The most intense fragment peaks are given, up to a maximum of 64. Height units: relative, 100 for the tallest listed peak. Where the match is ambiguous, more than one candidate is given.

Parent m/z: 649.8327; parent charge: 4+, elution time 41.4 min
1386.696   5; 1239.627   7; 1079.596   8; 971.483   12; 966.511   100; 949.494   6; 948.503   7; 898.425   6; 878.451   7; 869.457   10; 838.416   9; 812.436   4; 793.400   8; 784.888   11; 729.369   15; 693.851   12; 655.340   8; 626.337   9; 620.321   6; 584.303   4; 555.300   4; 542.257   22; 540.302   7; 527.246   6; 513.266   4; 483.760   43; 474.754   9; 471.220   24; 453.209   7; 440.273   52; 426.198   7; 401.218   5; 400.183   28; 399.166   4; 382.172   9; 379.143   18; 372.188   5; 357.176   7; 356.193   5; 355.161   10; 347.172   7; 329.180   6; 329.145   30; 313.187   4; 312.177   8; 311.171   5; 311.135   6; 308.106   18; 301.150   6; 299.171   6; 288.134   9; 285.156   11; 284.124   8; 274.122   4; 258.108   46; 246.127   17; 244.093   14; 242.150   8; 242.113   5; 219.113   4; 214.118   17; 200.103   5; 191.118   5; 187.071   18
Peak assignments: y3 +HRK = 440.273, y4 +D = 555.300, y5 +A = 626.337, y7 +SV = 812.436, y8 +G = 869.457, y9 +P = 966.511, y9^2 = 483.760, y10 +I = 1079.596, y10^2 = 540.302, y11 +C[+57.0215] = 1239.627, y11^2 = 620.321, y12 +F = 1386.696, y12^2 = 693.851, y13^2 +A = 729.369, y14^2 +Q = 793.400, y16^2 +GL = 878.451, y18^2 +GE = 971.483, b3 +AAD = 258.108, b4 +A = 329.145, b5 +A = 400.183, b6 +A = 471.220, b7 +A = 542.257, b8 +I = 655.340, b11 +GEG = 898.425, y9-H2O = 948.503, y9-NH3 = 949.494, y9-H2O^2 = 474.754, y14-NH3^2 = 784.888, b4-H2O = 311.135, b5-H2O = 382.172, b6-H2O = 453.209, a4 = 301.150, a5 = 372.188, internal-AD = 187.071, internal-AF-CO = 191.118, internal-QA = 200.103, internal-AAA = 214.118, internal-AF = 219.113, internal-PGS = 242.113, internal-LQ = 242.150, internal-GEG = 244.093, internal-C[+57.0215]I-CO = 246.127, internal-C[+57.0215]I = 274.122, internal-AAAA = 285.156, internal-GLQ = 299.171, internal-FC[+57.0215] = 308.106, internal-LQA = 313.187, internal-QAF = 347.172, internal-IGEG = 357.176, internal-AFC[+57.0215] = 379.143, internal-PGSVAD = 527.246
Match: AADAAAAIGEGLQAFC[+57.0215]IPGSVADHRK (99%)
Calculated monoisotopic mass: 2595.2864 Da | Backbone bonds with an ion: 19 of 25 | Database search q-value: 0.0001 | Precursor neutral mass: 2595.302 Da | Stretches of unproven order: A1-D3, G9-E10, S20-V21, H24-K26

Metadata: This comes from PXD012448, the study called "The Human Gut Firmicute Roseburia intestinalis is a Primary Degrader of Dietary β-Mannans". Biological source: Roseburia intestinalis L1-82. Conditions of this sample: strain: L1-82; genome: PRJNA30005; medium: YCFA with 0.5% glucose; time: mid-exponential phase. The digestion used trypsin. For these measurements the instrument was Q Exactive and fragmentation was done by HCD.